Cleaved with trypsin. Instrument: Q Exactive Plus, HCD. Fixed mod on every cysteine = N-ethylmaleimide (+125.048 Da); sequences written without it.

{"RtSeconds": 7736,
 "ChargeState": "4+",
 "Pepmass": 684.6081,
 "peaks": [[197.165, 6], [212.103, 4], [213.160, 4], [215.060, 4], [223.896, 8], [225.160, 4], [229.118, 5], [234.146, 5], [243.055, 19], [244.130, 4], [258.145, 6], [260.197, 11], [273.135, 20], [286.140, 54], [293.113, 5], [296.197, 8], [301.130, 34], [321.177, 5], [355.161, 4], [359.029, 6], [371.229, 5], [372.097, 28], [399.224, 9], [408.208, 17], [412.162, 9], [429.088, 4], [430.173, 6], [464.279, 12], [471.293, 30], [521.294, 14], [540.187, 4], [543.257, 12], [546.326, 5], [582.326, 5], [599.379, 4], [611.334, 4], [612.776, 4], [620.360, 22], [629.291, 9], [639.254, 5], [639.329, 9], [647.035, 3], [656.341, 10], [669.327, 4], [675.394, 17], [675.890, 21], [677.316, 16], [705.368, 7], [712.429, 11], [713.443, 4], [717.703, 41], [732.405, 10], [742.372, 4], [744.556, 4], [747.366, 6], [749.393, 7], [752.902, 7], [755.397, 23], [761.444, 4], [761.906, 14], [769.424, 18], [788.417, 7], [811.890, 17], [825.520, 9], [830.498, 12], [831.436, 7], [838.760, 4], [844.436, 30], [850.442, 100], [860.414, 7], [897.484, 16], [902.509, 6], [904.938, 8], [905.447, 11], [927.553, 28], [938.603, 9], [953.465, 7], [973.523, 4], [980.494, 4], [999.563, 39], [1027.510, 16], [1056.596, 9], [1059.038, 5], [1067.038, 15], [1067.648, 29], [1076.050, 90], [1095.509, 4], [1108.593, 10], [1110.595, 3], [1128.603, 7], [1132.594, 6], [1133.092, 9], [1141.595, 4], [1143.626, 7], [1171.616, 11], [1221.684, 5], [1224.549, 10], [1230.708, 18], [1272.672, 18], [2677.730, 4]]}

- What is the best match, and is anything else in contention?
  SVGEVLPSNKSDLHTDEPPIVISSSK
Probability: 99%
Other contenders: none in contention

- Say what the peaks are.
  213.160  VL internal
229.118  EV internal
234.146  y2
244.130  b3
286.140  VGE internal
321.177  y3
355.161  b4-H2O
399.224  GEVL internal
408.208  y4
464.279  y9++
521.294  y5
620.360  y6
629.291  PSNKSD internal
656.341  y18+++
705.368  y13++
717.703  y20+++
752.902  y14-H2O++
755.397  y21+++
761.906  y14++
788.417  y22+++
830.498  y8
831.436  y23+++
850.442  y24+++
904.938  b17++
905.447  b17++ isotope
927.553  y9
953.465  b18++
1056.596  y10
1067.038  y20-H2O++
1076.050  y20++
1132.594  y21++
1133.092  y21++ isotope
1171.616  y11
1272.672  y12

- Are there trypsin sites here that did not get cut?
  The chain stayed uncut after K10, which makes 1.

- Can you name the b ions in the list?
  b3, b17 and b18.